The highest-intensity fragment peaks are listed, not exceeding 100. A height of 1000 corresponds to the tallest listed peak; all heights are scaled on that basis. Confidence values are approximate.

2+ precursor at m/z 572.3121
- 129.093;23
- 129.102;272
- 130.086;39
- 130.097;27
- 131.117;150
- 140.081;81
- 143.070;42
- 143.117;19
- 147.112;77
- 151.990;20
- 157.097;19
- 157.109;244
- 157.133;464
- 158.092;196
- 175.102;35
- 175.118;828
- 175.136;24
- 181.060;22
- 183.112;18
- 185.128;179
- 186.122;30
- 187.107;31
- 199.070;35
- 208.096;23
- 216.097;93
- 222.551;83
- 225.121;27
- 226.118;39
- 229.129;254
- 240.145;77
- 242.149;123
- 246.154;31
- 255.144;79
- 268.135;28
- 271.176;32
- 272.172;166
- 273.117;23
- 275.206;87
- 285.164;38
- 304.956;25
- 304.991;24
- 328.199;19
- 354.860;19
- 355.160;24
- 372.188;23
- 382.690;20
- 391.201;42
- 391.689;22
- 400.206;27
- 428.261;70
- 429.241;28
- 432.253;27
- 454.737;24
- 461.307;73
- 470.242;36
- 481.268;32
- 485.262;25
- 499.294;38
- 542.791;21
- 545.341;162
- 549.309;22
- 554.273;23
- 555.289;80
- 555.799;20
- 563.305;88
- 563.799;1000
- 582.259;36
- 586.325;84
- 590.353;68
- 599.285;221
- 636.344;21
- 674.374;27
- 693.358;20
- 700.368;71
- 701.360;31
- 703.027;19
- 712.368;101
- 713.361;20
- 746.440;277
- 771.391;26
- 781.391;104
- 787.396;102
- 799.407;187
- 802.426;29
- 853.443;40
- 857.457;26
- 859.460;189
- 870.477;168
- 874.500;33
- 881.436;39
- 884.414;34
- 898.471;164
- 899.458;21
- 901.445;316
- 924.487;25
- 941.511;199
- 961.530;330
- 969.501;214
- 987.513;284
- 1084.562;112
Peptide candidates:
1. RQGQELSVAR | 0.99
PTMs: none
Precursor mass error: -5.2 ppm
Cleavages seen: 9 of 9
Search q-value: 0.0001
Source protein: UBX domain-containing protein 1 (Ubxn1, Q922Y1)
Position in protein: 126-135
Species: Mus musculus
Assignments:
- 563.799: prec-NH3++
- 175.118: y1+
- 987.513: y9+
- 229.129: y2-NH3+
- 157.109: y1-H2O+
- 599.285: b5+
- 969.501: b9+
- 941.511: a9+
- 158.092: y1-NH3+
- 859.460: y8+
- 799.407: b7+
- 870.477: a8+
- 898.471: b8+
- 545.341: y5+
- 781.391: b7-H2O+
- 712.368: b6+
- 563.305: prec-H2O++
- 391.201: b7-H2O++
- 881.436: b8-NH3+
- 285.164: b2+
- 470.242: b4+
- 582.259: b5-NH3+
- 246.154: y2+
- 187.107: internal-SV
- 802.426: y7+
- 268.135: b2-NH3+
- 432.253: y4+
- 674.374: y6+
- 400.206: b7++
- 485.262: b9++
- 391.689: b7-NH3++
- 328.199: y3-NH3+

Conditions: Sample species: Mus musculus. Recorded for this sample: material: male germ cells; fraction: fraction 2. The protease used was trypsin. Fragment spectra were generated by HCD and measured on Q Exactive HF.